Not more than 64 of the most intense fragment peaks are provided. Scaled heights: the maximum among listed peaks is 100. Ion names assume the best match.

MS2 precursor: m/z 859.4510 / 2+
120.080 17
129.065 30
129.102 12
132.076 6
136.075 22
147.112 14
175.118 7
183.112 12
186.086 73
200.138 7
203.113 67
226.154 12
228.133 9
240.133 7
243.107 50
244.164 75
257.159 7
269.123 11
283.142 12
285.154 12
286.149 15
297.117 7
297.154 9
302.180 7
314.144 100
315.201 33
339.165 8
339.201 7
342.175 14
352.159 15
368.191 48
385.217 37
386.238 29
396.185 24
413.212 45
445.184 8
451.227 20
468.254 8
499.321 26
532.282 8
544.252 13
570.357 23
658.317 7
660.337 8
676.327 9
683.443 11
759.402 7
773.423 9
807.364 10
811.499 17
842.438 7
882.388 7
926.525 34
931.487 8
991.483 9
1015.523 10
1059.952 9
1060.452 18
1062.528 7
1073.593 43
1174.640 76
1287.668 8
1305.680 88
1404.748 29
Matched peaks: y1 at 147.112; y2 at 244.164; y3 at 315.201; y4 at 386.238; y5 at 499.321; y6 at 570.357; y7 at 683.443; y8 at 811.499; y9 at 926.525; y10 at 1073.593; y11 at 1174.640; y12 at 1305.680; y13 at 1404.748; b2 at 129.065; b3 at 186.086; b4 at 314.144; b5 at 413.212; b6 at 544.252; y1-H2O at 129.102; y2-H2O at 226.154; y12-H2O at 1287.668; b4-NH3 at 297.117; b5-NH3 at 396.185; a4 at 286.149; a5 at 385.217; QV-CO internal at 200.138; QV internal at 228.133; AAP internal at 240.133; GGQ internal at 243.107; GQV internal at 285.154; GGQV internal at 342.175; immonium F at 120.080
Assignment: AGGQVMTFDQLALAAPK
Estimated probability: 99%
Chemical formula: C76H124N20O23S; Calculated monoisotopic mass: 1716.8869 Da; Intensity explained: 71%; Bonds covered: 15 of 16; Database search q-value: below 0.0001; Protein match: Ribosomal protein L18 (RPL18, A0A671XAA5); Residues: 155-171; Protein's organism: Sparus aurata; Neutral mass: 1716.887 Da

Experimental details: This one is from Sparus aurata. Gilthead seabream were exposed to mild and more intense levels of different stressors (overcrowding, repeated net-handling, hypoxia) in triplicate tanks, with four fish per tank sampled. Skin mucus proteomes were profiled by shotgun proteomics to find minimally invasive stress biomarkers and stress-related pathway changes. Experimental condition: material: skin mucus; treatment: hypoxia. Proteolysis was carried out with trypsin. The instrument was Q Exactive.